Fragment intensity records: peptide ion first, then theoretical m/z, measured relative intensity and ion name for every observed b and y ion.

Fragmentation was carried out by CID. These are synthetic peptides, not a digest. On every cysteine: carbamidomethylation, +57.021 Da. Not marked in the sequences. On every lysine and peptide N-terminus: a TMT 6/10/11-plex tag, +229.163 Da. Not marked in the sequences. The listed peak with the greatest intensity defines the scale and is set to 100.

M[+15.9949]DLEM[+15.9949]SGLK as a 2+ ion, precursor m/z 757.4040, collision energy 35
<pre>
376.28 49 (y1)
377.21 15 (b1)
489.36 10 (y2)
492.23 69 (b2)
546.38 36 (y3)
605.32 21 (b3)
633.41 38 (y4)
734.36 51 (b4)
780.45 38 (y5)
881.39 10 (b5)
909.49 21 (y6)
968.43 10 (b6)
1022.58 100 (y7)
1025.45 5 (b7)
1137.60 28 (y8)
1138.53 26 (b8)
</pre>

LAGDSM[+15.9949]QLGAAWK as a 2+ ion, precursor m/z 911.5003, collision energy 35
<pre>
343.25 33 (b1)
376.28 21 (y1)
414.29 11 (b2)
437.77 2 (y6 2+)
471.31 3 (b3)
562.36 29 (y2)
586.34 100 (b4)
633.39 20 (y3)
673.37 9 (b5)
704.43 13 (y4)
740.38 10 (y12 2+)
761.45 38 (y5)
820.41 6 (b6)
874.53 15 (y6)
948.47 13 (b7)
1002.59 12 (y7)
1061.55 11 (b8)
1118.57 5 (b9)
1149.63 4 (y8)
1189.61 9 (b10)
1236.66 51 (y9)
1260.65 19 (b11)
1408.71 10 (y11)
1446.72 13 (b12)
1479.75 12 (y12)
</pre>

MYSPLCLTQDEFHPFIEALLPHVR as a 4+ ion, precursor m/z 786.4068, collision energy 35
<pre>
254.65 5 (y4 2+)
274.19 2 (y2)
311.20 1 (y5 2+)
361.21 1 (b1)
367.74 1 (y6 2+)
403.26 4 (y7 2+)
411.25 11 (y3)
467.78 3 (y8 2+)
508.30 100 (y4)
524.27 5 (b2)
568.98 1 (y14 3+)
597.85 1 (y10 2+)
607.32 2 (y15 3+)
611.31 25 (b3)
621.38 26 (y5)
646.38 11 (y11 2+)
650.01 6 (y16 3+)
683.69 2 (y17 3+)
708.36 2 (b4)
714.91 15 (y12 2+)
721.38 8 (y18 3+)
734.47 15 (y6)
774.73 28 (y19 3+)
805.50 10 (y7)
812.42 2 (y20 3+)
821.44 40 (b5)
844.77 7 (y21 3+)
852.96 15 (y14 2+)
873.78 3 (y22 3+)
910.48 49 (y15 2+)
926.43 17 (b13 2+)
934.55 9 (y8)
957.15 7 (b22 3+)
974.51 40 (y16 2+)
981.47 23 (b6)
990.17 7 (b23 3+)
1025.03 74 (y17 2+)
1047.63 2 (y9)
1048.49 15 (b15 2+)
1081.57 40 (y18 2+)
1094.56 15 (b7)
1105.04 5 (b16 2+)
1161.59 19 (y19 2+)
1169.56 19 (b17 2+)
1194.70 1 (y10)
1195.61 7 (b8)
1205.08 52 (b18 2+)
1261.62 33 (b19 2+)
1291.75 5 (y11)
1318.16 6 (b20 2+)
</pre>

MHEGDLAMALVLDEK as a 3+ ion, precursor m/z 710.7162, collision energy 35
<pre>
376.28 33 (y1)
416.75 1 (y5 2+)
456.73 1 (b6 2+)
473.29 1 (y6 2+)
492.24 6 (b7 2+)
505.32 38 (y2)
557.76 13 (b8 2+)
574.33 1 (y8 2+)
593.28 72 (b9 2+)
620.35 100 (y3)
649.83 66 (b10 2+)
699.36 92 (b11 2+)
733.43 71 (y4)
755.90 75 (b12 2+)
813.42 87 (b13 2+)
832.50 25 (y5)
877.94 100 (b14 2+)
945.58 8 (y6)
983.48 1 (b7)
1016.62 3 (y7)
1147.66 1 (y8)
1185.56 1 (b9)
</pre>